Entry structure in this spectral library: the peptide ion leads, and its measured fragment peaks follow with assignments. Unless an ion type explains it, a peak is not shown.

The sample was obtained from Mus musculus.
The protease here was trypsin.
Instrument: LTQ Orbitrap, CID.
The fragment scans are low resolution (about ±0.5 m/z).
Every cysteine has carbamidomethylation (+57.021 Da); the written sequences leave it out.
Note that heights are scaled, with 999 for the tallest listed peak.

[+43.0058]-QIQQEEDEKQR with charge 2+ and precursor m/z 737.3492
> 896.28 : 999 = b7-H2O+
> 651.83 : 296 = y10++
> 586.51 : 289 = b9++ or y9-H2O++
> 560.43 : 212 = y4+
> 804.29 : 154 = y6+
> 1044.47 : 153 = y8-NH3+
> 1061.49 : 140 = y8+
> 675.53 : 135 = y5+
> 933.39 : 131 = y7+
> 431.15 : 100 = y3+
> 561.41 : 79 = y4+ M+1
> 805.26 : 71 = y6+ M+1
> 1062.53 : 69 = y8+ M+1
> 1189.52 : 69 = y9+
> 670.22 : 64 = b5+
> 676.53 : 53 = y5+ M+1
Conf.: good